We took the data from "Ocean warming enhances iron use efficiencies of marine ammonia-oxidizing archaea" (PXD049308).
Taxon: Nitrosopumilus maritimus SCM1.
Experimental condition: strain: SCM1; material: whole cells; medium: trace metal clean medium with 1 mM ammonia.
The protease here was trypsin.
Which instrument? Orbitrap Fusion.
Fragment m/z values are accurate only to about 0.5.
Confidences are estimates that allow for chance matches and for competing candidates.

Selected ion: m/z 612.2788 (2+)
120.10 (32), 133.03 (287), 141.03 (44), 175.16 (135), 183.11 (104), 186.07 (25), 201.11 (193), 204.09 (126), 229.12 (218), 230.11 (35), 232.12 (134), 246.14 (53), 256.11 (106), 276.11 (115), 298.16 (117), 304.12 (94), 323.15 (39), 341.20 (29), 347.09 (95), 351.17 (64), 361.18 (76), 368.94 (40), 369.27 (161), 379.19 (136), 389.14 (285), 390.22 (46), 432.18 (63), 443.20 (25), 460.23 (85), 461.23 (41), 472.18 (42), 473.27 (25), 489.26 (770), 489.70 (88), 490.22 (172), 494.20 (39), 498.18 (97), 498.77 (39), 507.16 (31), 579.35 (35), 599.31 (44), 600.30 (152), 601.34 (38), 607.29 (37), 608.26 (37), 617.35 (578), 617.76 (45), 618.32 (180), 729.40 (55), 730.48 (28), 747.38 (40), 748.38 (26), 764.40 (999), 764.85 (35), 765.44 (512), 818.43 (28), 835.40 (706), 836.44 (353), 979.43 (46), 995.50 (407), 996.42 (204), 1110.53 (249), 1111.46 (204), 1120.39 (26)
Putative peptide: LDC[Carbamidomethyl]AFQGQER (confidence 99%)
Modifications: carbamidomethylation on C3 | Formula: C50H78N16O18S | Monoisotopic mass: 1222.5401 Da | Backbone bonds with an ion: 8 of 9 | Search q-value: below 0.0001 | Precursor neutral mass: 1222.543 Da | Stretches of unproven order: G7-Q8
Matched peaks:
y6 764.40
y4 489.26
y7 835.40
y5 617.35
y8 995.50
y7 M+1 836.44
b3 389.14
y9 1110.53
b2 229.12
y8 M+1 996.42
y9 M+1 1111.46
a2 201.11
y5-NH3 600.30
y1 175.16
y8++ 498.18
y2 304.12
b4 460.23
a3 361.18
b3 M+1 390.22
y5-H2O 599.31
y4-NH3 472.18
y6-NH3 747.38
y5-NH3 M+1 601.34
b5 607.29
a5 579.35
immonium F 120.10
y7-NH3 818.43
b4-NH3 443.20